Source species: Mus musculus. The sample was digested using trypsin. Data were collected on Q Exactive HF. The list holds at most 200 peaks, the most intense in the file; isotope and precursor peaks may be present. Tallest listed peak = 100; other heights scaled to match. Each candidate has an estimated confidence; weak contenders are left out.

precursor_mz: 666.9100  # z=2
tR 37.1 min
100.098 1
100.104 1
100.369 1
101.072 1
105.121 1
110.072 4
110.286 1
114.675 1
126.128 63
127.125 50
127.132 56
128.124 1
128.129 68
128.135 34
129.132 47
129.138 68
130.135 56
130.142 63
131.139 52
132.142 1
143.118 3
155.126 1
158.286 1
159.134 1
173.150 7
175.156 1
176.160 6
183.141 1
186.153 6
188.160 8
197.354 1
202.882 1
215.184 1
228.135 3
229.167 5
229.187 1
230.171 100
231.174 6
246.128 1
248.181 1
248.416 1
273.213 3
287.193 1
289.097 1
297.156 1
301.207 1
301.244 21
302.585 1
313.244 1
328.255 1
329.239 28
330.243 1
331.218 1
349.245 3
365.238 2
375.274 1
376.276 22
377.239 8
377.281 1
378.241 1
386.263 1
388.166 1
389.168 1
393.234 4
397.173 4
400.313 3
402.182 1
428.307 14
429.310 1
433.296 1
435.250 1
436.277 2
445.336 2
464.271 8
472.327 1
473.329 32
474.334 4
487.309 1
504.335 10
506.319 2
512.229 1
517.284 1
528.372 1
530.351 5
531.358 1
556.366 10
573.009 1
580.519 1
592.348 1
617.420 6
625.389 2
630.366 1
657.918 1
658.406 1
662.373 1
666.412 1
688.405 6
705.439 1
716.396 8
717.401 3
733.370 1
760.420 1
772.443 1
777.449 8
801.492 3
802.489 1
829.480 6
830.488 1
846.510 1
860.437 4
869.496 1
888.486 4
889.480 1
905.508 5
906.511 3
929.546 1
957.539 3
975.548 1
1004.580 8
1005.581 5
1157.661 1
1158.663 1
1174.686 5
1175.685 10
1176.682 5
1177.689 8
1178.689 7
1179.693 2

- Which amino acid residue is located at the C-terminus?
  Lysine, symbol K.

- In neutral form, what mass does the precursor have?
  It is 1331.805 Da, since (m/z − 1.00728) × 2 gives that value.

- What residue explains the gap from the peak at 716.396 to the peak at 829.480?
  Subtraction gives 113.084, which matches the residue mass of leucine or isoleucine (L/I) (113.084).

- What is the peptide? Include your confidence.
  (tmt)-VVQC(cam)LQK(tmt) (firm, 99%)

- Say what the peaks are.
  {"376.276": "y1", "504.335": "y2", "617.420": "y3", "777.449": "y4", "905.508": "y5", "1004.580": "y6", "329.239": "b1", "428.307": "b2", "556.366": "b3", "716.396": "b4", "829.480": "b5", "957.539": "b6", "487.309": "y2-NH3", "760.420": "y4-NH3", "888.486": "y5-NH3", "301.244": "a1", "400.313": "a2", "528.372": "a3", "688.405": "a4", "929.546": "a6", "388.166": "int VQC(cam)", "402.182": "int QC(cam)L", "101.072": "imm(Q)", "230.171": "tag ion", "126.128": "reporter", "127.125": "reporter", "127.132": "reporter", "128.124": "reporter", "128.129": "reporter", "128.135": "reporter", "129.132": "reporter", "129.138": "reporter", "130.135": "reporter", "130.142": "reporter", "131.139": "reporter", "132.142": "reporter iso1", "231.174": "tag ion iso1", "330.243": "b1 iso1", "377.281": "y1 iso1", "389.168": "int VQC(cam) iso1", "429.310": "b2 iso1", "717.401": "b4 iso1", "906.511": "y5 iso1", "1005.581": "y6 iso1"}
Likely co-fragmented peptide: (tmt)-ASEIISEK(tmt) (2+, m/z 667.90): b3 517.284, y3 592.348, b4 630.366, y4 705.439, b6 830.488